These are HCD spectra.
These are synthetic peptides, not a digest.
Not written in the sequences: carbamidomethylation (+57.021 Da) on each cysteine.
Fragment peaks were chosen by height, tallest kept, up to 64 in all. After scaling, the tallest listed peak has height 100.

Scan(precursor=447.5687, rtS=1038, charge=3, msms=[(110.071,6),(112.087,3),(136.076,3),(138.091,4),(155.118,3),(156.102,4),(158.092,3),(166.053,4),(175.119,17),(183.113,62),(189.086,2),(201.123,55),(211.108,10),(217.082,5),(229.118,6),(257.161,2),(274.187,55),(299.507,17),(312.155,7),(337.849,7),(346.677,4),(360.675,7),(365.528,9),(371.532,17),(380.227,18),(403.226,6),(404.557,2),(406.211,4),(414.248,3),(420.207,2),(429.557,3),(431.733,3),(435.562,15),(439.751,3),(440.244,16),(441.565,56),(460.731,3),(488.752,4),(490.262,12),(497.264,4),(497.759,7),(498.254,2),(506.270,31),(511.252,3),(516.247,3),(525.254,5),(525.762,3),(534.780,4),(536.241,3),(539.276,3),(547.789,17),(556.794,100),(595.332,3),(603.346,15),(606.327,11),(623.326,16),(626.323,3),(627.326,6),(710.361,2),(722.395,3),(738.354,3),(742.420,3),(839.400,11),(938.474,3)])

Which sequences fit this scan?
1. EVTDHRLSEVR (confident, 99%)

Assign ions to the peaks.
110.07 H immonium
112.09 R-NH3 immonium
158.09 y1-NH3
175.12 y1
189.09 internal TD-CO
201.12 a2
211.11 b2-H2O
217.08 internal TD
229.12 b2
257.16 y2-NH3
274.19 y2
312.16 b3-H2O
337.85 y8 3+
360.68 b6-H2O 2+
371.53 y9 3+
380.23 y6 2+
403.23 y3
404.56 y10 3+
439.75 y7-H2O 2+
440.24 y7-NH3 2+
441.57 parent-H2O 3+
460.73 b8-H2O 2+
490.26 y4
497.26 y8-H2O 2+
497.76 y8-NH3 2+
506.27 y8 2+
525.25 b9-H2O 2+
547.79 y9-H2O 2+
556.79 y9 2+
603.35 y5
606.33 y10 2+
710.36 a6
738.35 b6
742.42 y6-NH3
938.47 b8